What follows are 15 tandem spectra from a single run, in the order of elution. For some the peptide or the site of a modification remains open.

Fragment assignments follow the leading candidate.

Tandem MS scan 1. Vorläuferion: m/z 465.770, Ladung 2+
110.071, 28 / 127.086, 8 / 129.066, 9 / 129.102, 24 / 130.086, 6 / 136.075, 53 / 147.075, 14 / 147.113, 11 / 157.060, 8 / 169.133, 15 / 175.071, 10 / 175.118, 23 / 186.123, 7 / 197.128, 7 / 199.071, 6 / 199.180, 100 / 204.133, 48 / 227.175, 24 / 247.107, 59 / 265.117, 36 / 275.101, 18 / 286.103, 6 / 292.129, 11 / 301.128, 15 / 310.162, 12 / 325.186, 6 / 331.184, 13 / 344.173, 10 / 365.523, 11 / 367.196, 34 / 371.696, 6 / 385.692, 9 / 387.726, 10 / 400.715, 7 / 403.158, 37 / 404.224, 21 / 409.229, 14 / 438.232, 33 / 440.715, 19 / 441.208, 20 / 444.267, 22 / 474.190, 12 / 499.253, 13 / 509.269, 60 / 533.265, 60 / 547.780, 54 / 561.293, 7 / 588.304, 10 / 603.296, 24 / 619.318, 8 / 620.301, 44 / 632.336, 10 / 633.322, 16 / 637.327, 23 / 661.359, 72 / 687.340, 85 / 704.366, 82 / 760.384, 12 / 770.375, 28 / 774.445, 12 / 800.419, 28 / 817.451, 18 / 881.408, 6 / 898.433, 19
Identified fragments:
175.118 y1
404.224 y3
533.265 y4
704.366 y5
817.451 y6
409.229 y6^2
227.175 b2
687.340 y5-NH3
344.173 y5-NH3^2
800.419 y6-NH3
400.715 y6-NH3^2
199.180 a2
Match: IIK[+43.0058]ETQR, very likely
Measured neutral mass: 929.525 Da

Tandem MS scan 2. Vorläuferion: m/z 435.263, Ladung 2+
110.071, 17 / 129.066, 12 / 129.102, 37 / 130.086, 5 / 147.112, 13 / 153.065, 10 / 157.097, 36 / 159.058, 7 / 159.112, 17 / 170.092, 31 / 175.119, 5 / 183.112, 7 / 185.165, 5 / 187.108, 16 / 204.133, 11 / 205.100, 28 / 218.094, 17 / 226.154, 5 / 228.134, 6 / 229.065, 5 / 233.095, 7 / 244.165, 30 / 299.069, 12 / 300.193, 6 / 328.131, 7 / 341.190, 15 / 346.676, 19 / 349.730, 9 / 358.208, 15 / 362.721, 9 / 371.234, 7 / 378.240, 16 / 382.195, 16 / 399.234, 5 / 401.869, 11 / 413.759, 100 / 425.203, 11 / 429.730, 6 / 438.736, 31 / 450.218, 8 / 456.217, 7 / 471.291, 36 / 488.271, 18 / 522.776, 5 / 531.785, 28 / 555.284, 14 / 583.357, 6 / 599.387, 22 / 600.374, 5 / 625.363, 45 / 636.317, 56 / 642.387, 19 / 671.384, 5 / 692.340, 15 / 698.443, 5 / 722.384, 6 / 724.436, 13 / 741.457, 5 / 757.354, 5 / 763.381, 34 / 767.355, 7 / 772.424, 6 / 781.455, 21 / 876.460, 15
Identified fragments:
147.112 y1
244.165 y2
358.208 y3
471.291 y4
642.387 y5
741.457 y6
371.234 y6^2
129.066 b2
228.134 b3
399.234 b4
129.102 y1-H2O
130.086 y1-NH3
226.154 y2-H2O
625.363 y5-NH3
724.436 y6-NH3
362.721 y6-NH3^2
781.455 y7-NH3
Match: AGVK[+43.0058]INPK, very likely
Measured neutral mass: 868.511 Da

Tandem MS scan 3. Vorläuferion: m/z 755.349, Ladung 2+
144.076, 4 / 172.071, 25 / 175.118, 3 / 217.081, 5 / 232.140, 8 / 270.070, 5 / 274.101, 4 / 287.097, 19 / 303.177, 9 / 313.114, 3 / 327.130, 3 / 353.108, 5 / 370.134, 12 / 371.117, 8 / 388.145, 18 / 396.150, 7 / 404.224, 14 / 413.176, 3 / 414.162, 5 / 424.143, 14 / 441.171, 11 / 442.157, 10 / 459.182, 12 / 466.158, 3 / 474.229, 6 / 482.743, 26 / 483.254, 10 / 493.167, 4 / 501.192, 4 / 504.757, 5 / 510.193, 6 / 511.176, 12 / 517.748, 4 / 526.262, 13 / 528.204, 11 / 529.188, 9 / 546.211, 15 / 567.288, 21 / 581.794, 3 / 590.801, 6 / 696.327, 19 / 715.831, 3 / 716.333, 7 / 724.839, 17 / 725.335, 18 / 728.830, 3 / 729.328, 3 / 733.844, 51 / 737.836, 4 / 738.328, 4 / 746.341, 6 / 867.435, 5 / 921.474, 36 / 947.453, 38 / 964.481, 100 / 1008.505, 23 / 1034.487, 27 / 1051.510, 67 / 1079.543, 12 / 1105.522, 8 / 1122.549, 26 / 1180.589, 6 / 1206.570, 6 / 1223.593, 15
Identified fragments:
175.118 y1
232.140 y2
303.177 y3
404.224 y4
567.288 y5
696.327 y6
867.435 y7
964.481 y8
482.743 y8^2
1051.510 y9
526.262 y9^2
1122.549 y10
1223.593 y11
172.071 b2
287.097 b3
388.145 b4
459.182 b5
546.211 b6
947.453 y8-NH3
474.229 y8-NH3^2
1034.487 y9-NH3
517.748 y9-NH3^2
1105.522 y10-NH3
1206.570 y11-NH3
270.070 b3-NH3
370.134 b4-H2O
371.117 b4-NH3
441.171 b5-H2O
442.157 b5-NH3
528.204 b6-H2O
529.188 b6-NH3
144.076 a2
746.341 p-H2O^2
217.081 internal DT
274.101 internal GDT
Match: NGDTASPK[+43.0058]EYTAGR, very likely
Measured neutral mass: 1508.683 Da

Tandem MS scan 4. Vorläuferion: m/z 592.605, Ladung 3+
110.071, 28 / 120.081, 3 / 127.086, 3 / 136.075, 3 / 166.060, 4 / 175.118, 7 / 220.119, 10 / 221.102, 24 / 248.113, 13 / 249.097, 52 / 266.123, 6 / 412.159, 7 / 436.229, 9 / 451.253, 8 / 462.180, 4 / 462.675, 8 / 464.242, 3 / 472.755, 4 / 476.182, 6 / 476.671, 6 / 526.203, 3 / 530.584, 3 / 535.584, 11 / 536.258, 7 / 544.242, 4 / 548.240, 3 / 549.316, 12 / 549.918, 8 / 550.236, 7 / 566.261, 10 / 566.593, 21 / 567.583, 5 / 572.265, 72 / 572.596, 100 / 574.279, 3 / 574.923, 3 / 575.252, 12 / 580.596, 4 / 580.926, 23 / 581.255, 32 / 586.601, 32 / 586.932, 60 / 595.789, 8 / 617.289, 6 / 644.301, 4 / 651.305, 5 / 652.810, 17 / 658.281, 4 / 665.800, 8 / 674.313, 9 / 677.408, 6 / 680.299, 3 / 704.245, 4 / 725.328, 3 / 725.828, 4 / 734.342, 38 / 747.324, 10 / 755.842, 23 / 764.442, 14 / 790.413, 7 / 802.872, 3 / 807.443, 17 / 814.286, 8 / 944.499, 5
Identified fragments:
175.118 y1
436.229 y3
549.316 y4
807.443 y6
944.499 y7
472.755 y7^2
617.289 y9^2
674.313 y10^2
755.842 y11^2
549.918 y12^3
266.123 b2
790.413 y6-NH3
464.242 y7-NH3^2
665.800 y10-NH3^2
747.324 y11-NH3^2
248.113 b2-H2O
249.097 b2-NH3
412.159 b3-NH3
526.203 b4-NH3
814.286 b6-H2O
476.182 b7-H2O^2
476.671 b7-NH3^2
586.601 p-H2O^3
586.932 p-NH3^3
110.071 imm. H
120.081 imm. F
136.075 imm. Y
Match: QHYNC[+57.0215]EHSK[+43.0058]INFR, toss-up
Measured neutral mass: 1774.793 Da

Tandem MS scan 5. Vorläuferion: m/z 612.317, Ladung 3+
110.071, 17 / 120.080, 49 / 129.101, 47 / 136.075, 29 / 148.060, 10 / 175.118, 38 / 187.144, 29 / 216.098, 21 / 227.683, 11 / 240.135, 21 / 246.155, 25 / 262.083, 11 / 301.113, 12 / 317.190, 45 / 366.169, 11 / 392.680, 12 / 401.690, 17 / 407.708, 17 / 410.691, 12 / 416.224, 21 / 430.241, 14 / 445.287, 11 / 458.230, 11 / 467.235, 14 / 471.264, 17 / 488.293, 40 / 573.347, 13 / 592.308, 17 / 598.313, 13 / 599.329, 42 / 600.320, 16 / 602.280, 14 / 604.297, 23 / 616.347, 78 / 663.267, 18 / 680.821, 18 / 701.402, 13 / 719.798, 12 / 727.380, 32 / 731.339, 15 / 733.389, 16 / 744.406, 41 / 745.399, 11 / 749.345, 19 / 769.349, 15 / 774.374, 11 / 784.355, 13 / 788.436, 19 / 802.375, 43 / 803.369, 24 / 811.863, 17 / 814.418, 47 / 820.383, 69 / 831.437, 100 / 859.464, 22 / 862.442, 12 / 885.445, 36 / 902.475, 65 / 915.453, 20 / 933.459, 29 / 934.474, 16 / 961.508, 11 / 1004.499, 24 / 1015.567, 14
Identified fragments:
175.118 y1
246.155 y2
317.190 y3
488.293 y4
616.347 y5
744.406 y6
831.437 y7
416.224 y7^2
902.475 y8
1015.567 y9
602.280 b5
749.345 b6
820.383 b7
410.691 b7^2
933.459 b8
467.235 b8^2
1004.499 b9
471.264 y4-NH3
599.329 y5-NH3
727.380 y6-NH3
814.418 y7-NH3
407.708 y7-NH3^2
885.445 y8-NH3
240.135 b2-H2O
731.339 b6-H2O
366.169 b6-H2O^2
802.375 b7-H2O
401.690 b7-H2O^2
915.453 b8-H2O
458.230 b8-H2O^2
216.098 internal SQ
120.080 imm. F
Match: EKQDTFALASQQK[+43.0058]AAR, very likely
Measured neutral mass: 1833.929 Da

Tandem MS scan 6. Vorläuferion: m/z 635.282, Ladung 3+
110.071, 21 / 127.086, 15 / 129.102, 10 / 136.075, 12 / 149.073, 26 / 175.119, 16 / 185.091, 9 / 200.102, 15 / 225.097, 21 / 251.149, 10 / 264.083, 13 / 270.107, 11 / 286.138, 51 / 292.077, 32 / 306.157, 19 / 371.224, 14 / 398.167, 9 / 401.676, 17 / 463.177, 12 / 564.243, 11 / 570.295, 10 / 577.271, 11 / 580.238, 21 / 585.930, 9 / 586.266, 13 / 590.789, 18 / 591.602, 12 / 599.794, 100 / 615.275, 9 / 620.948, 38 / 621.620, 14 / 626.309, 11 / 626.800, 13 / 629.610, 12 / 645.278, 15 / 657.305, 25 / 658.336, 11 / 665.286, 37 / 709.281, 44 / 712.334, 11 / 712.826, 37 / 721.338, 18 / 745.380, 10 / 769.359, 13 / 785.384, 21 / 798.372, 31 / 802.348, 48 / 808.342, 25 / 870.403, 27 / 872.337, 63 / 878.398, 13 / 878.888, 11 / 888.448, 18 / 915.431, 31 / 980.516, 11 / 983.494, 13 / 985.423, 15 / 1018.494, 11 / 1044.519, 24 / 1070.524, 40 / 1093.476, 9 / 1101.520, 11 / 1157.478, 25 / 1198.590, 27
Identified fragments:
175.119 y1
306.157 y2
564.243 y4
665.286 y5
802.348 y6
401.676 y6^2
915.431 y7
1101.520 y9
1198.590 y10
599.794 y10^2
657.305 y11^2
721.338 y12^2
591.602 y14^3
292.077 b2
463.177 b3
590.789 y10-H2O^2
712.334 y12-H2O^2
712.826 y12-NH3^2
798.372 y13-NH3^2
878.398 y14-NH3^2
872.337 b7-H2O
264.083 a2
629.610 p-NH3^3
185.091 internal PS
251.149 internal LH
110.071 imm. H
Match: MC[+57.0215]K[+43.0058]QDPSVLHTEEMR, likely; else [+43.0058]-MC[+57.0215]KQDPSVLHTEEMR, long shot
Measured neutral mass: 1902.824 Da

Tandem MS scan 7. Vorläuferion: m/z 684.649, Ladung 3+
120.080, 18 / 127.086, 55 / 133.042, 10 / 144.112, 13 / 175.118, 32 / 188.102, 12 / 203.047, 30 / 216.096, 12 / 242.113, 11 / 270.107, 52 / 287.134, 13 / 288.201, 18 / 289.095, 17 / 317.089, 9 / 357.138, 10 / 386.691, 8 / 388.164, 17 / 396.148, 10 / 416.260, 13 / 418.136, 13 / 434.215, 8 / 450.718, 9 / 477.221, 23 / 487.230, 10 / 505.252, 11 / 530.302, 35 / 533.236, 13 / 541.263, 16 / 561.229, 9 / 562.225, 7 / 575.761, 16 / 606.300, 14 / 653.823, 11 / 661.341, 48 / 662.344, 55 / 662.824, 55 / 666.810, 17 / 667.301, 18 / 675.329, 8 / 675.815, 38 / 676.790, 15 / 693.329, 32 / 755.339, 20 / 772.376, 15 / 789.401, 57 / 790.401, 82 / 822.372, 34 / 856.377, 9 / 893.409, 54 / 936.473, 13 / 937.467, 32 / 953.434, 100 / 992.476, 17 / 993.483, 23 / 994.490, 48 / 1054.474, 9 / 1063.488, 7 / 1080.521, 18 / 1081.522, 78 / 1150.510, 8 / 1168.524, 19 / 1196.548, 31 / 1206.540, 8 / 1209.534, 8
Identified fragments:
175.118 y1
434.215 y3
505.252 y4
606.300 y5
693.329 y6
822.372 y7
893.409 y8
992.476 y9
1209.534 y11
289.095 b2
388.164 b3
487.230 b4
772.376 b7
386.691 b7^2
450.718 b9^2
755.339 b7-NH3
133.042 a1
Match: C[+57.0215]QVVGGK[+43.0058]AGC[+57.0215]VAESTAVC[+57.0215]R, very likely
Measured neutral mass: 2050.925 Da

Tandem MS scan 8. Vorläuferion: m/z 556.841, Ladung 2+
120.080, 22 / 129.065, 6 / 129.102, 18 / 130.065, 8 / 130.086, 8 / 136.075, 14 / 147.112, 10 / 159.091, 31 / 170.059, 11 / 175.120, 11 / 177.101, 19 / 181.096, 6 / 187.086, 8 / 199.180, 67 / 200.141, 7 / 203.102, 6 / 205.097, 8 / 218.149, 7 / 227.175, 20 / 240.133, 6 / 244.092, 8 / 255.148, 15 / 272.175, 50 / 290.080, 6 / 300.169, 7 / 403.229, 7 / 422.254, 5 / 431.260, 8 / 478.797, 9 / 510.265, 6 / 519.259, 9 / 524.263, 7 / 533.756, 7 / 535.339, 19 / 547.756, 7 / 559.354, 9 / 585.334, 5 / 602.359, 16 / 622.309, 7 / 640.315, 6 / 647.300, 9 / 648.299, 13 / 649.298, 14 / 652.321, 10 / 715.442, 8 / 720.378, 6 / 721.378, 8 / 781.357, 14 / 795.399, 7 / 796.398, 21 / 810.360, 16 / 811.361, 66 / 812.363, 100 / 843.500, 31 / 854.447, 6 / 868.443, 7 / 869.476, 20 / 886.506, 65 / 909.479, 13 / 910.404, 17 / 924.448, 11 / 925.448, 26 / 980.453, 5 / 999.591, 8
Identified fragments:
147.112 y1
218.149 y2
431.260 y4
602.359 y5
715.442 y6
886.506 y8
999.591 y9
227.175 b2
129.102 y1-H2O
130.086 y1-NH3
585.334 y5-NH3
869.476 y8-NH3
199.180 a2
Match: LLGNIK[+43.0058]NVAK, very likely
Measured neutral mass: 1111.667 Da

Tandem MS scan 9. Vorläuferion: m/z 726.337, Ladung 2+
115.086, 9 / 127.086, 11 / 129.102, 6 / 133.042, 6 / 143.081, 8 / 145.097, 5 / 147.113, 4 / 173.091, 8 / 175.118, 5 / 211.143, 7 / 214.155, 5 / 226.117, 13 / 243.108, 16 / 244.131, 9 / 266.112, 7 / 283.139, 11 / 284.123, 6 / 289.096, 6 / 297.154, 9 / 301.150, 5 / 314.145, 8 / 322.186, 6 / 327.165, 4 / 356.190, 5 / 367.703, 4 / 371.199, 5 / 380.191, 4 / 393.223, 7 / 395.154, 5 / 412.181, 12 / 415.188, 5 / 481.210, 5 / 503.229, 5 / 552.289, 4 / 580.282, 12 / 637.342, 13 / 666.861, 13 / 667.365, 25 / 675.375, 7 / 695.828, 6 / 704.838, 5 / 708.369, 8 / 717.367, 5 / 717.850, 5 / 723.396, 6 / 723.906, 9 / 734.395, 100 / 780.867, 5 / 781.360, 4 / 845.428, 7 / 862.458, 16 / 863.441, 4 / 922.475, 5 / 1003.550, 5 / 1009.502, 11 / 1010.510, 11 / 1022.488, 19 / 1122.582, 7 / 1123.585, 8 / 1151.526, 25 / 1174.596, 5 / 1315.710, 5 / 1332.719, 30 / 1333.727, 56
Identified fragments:
175.118 y1
322.186 y2
393.223 y3
637.342 y5
734.395 y6
367.703 y6^2
862.458 y7
1022.488 y8
1151.526 y9
301.150 b2
717.367 y6-NH3
845.428 y7-NH3
503.229 y8-NH3^2
283.139 b2-H2O
284.123 b2-NH3
412.181 b3-H2O
133.042 imm. C(cam)
Match: EK[+43.0058]EC[+57.0215]QPPFAFR, very likely
Measured neutral mass: 1450.659 Da

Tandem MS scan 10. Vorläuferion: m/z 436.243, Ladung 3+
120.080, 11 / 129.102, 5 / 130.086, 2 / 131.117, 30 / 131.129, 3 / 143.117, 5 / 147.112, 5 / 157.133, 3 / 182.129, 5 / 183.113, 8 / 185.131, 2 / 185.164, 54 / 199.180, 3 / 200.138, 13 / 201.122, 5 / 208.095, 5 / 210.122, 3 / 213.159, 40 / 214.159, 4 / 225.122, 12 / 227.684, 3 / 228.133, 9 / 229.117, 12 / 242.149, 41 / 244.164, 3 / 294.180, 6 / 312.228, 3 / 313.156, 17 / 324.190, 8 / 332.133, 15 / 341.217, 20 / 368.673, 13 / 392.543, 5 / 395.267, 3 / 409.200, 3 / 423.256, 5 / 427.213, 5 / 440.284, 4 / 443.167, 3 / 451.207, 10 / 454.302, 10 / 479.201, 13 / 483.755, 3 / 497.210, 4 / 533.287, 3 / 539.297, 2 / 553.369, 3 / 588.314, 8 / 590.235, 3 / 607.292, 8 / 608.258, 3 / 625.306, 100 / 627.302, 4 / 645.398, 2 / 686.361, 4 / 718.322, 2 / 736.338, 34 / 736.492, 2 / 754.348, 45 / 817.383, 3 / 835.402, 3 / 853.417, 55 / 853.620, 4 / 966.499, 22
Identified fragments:
147.112 y1
294.180 y2
625.306 y5
313.156 y5^2
754.348 y6
853.417 y7
427.213 y7^2
966.499 y8
483.755 y8^2
533.287 y9^2
242.149 b2
341.217 b3
454.302 b4
553.369 b5
129.102 y1-H2O
130.086 y1-NH3
607.292 y5-H2O
736.338 y6-H2O
368.673 y6-H2O^2
835.402 y7-H2O
588.314 y10-H2O^2
225.122 b2-NH3
324.190 b3-NH3
185.164 internal VL-CO
200.138 internal QV-CO
201.122 internal VE-CO
213.159 internal VL
228.133 internal QV
229.117 internal VE
312.228 internal VLV
332.133 internal PD[-18.0106]H
440.284 internal QVLV
479.201 internal PD[-18.0106]HF
120.080 imm. F
Match: IQVLVEPD[-18.0106]HFK, very likely
Measured neutral mass: 1305.707 Da

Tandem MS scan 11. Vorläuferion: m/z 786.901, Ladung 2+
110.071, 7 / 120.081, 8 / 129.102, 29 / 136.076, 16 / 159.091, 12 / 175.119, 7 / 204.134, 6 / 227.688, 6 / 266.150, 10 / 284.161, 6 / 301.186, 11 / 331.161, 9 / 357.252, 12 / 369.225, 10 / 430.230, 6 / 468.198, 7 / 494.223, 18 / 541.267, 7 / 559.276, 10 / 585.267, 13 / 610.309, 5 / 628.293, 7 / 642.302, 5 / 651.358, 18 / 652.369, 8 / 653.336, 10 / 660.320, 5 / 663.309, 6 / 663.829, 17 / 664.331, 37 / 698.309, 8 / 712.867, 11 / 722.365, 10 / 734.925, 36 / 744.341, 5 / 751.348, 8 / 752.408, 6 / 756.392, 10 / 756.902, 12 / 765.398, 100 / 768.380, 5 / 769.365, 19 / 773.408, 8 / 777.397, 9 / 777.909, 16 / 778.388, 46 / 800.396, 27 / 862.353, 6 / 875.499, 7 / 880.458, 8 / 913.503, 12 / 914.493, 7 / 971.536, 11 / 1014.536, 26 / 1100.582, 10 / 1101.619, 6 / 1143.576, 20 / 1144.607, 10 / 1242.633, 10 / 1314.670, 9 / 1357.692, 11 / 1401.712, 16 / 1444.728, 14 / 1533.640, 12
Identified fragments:
175.119 y1
653.336 y5
800.396 y6
913.503 y7
1014.536 y8
1143.576 y9
1242.633 y10
1357.692 y11
1444.728 y12
331.161 b3
430.230 b4
559.276 b5
660.320 b6
773.408 b7
541.267 b5-H2O
642.302 b6-H2O
756.392 b7-NH3
777.909 p-H2O^2
778.388 p-NH3^2
120.081 imm. F
136.076 imm. Y
Match: KSDVETIFSK[+43.0058]YGR, very likely
Measured neutral mass: 1571.787 Da

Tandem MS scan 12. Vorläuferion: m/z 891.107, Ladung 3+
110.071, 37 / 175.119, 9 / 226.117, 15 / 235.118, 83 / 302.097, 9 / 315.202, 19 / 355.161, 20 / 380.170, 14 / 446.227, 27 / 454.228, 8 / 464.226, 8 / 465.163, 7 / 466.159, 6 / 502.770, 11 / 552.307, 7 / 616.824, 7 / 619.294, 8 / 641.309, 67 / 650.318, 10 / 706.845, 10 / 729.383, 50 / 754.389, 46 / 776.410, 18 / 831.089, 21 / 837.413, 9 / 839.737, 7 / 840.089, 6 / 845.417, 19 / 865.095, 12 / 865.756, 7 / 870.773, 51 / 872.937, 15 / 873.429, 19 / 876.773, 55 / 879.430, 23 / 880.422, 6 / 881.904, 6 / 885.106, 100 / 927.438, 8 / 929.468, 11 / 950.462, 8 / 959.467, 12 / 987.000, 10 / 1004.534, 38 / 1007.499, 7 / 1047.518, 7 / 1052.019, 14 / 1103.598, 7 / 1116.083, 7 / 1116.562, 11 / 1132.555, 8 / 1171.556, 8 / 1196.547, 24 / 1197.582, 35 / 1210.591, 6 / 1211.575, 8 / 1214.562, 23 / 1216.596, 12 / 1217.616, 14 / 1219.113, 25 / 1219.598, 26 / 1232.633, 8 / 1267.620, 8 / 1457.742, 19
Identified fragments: no ion series assigned
Match: not identified
Measured neutral mass: 2670.299 Da

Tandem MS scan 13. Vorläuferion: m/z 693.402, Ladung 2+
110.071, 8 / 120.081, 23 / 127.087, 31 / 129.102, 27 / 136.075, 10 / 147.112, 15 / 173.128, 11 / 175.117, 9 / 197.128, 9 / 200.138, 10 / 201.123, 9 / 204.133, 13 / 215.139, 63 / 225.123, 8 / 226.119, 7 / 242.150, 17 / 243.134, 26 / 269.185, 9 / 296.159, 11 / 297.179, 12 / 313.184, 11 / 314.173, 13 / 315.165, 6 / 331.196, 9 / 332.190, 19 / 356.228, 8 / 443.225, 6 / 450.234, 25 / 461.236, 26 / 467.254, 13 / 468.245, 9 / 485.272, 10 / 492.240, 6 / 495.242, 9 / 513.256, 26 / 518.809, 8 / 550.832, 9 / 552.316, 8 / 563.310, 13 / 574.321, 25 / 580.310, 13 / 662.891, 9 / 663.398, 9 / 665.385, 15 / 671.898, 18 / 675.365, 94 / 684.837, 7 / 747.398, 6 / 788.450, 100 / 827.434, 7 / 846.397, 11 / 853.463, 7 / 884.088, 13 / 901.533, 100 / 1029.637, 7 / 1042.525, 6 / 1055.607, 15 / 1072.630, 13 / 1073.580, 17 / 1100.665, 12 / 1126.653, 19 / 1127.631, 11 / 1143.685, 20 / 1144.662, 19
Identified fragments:
147.112 y1
204.133 y2
332.190 y3
461.236 y4
574.321 y5
675.365 y6
788.450 y7
901.533 y8
1072.630 y9
1143.685 y10
243.134 b2
314.173 b3
485.272 b4
356.228 b6^2
129.102 y1-H2O
315.165 y3-NH3
443.225 y4-H2O
1055.607 y9-NH3
1126.653 y10-NH3
225.123 b2-H2O
296.159 b3-H2O
467.254 b4-H2O
468.245 b4-NH3
518.809 b9-H2O^2
215.139 a2
Match: EIAK[+43.0058]LITLEQGK, very likely
Measured neutral mass: 1384.789 Da

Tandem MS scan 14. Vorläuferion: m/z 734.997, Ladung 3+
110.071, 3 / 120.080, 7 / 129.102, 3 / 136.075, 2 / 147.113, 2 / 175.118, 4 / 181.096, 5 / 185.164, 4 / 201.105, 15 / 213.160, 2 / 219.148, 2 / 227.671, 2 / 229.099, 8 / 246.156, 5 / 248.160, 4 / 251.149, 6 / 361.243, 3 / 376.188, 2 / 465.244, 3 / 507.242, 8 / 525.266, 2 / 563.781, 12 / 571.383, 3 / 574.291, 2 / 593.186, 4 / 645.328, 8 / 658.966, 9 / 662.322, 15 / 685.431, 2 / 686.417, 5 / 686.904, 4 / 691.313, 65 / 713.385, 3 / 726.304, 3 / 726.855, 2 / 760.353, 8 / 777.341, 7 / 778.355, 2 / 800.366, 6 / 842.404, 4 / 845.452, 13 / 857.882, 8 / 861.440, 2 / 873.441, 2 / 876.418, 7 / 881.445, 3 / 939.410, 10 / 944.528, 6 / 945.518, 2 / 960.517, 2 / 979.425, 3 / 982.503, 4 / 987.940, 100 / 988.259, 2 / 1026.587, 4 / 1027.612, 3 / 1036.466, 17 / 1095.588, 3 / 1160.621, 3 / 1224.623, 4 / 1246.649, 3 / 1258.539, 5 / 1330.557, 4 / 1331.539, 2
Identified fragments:
175.118 y1
246.156 y2
574.291 y5
645.328 y6
760.353 y7
873.441 y8
800.366 y14^2
857.882 y15^2
939.410 y16^2
987.940 y17^2
658.966 y17^3
1036.466 y18^2
691.313 y18^3
229.099 b2
979.425 y17-NH3^2
201.105 a2
376.188 internal FID
120.080 imm. F
136.075 imm. Y
Match: MPPYDEQTQAFIDAAQEAR with a sodium ion in place of a proton (+21.982 Da) (unlocalised), very likely
Measured neutral mass: 2201.969 Da

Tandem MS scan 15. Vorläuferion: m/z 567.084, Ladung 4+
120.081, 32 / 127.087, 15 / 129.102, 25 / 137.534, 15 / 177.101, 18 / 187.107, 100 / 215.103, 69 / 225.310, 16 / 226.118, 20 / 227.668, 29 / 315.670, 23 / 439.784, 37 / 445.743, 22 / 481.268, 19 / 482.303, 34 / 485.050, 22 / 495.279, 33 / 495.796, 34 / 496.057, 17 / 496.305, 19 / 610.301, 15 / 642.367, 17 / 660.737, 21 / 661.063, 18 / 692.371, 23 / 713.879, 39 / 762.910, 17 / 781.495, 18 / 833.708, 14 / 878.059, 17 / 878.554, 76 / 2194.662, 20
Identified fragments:
482.303 y4
781.495 y6
878.554 y7
439.784 y7^2
878.059 y15^2
660.737 y17^3
215.103 b2
187.107 a2
226.118 internal PQ
120.081 imm. F
Match: DVAPQAPVHFLVIPK[+43.0058]KPIPR, long shot; else DVAPQAPVHFLVIPKK[+43.0058]PIPR, long shot
Measured neutral mass: 2264.307 Da

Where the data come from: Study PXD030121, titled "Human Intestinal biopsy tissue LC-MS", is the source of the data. The sample was prepared from Homo sapiens. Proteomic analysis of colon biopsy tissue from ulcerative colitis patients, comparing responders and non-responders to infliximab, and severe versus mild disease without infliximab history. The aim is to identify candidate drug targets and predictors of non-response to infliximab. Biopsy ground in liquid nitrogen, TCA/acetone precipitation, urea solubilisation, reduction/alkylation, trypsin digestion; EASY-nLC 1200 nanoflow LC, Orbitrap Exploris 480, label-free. Conditions of this sample: material: colon biopsy tissue; clinical group: severe ulcerative colitis; treatment: none (no infliximab history). Digestion enzyme: trypsin. Note that the data were acquired on Orbitrap Exploris 480 with HCD fragmentation.